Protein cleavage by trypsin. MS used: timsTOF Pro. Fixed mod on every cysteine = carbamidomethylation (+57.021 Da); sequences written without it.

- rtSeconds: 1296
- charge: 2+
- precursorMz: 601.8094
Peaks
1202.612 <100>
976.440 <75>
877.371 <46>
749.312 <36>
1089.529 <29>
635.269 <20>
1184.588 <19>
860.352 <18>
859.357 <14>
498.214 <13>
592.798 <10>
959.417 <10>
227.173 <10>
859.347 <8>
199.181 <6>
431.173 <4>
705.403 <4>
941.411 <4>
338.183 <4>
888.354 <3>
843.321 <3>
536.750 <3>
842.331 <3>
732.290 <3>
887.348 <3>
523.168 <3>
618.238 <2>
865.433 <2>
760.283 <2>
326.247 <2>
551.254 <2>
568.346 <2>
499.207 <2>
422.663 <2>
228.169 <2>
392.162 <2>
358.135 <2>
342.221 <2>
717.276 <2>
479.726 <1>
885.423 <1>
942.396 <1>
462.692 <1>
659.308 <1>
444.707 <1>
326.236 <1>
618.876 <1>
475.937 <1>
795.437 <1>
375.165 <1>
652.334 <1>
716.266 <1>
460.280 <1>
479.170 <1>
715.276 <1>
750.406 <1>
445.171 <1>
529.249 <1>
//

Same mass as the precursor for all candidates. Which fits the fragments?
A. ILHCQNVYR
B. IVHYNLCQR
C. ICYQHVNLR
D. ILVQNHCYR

Result: D, ILVQNHCYR. Tally of matched b and y ions: 6 for A, 1 for B, 1 for C and 13 for D.

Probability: 99%
Peaks accounted for: 199.181 a2; 227.173 b2; 326.247 b3; 338.183 y2; 375.165 y5^2; 498.214 y3; 536.750 y8-17^2; 568.346 b5; 592.798 precursor-18^2; 618.238 y4-17; 635.269 y4; 705.403 b6; 732.290 y5-17; 749.312 y5; 860.352 y6-17; 865.433 b7; 877.371 y6; 959.417 y7-17; 976.440 y7; 1089.529 y8; 1202.612 precursor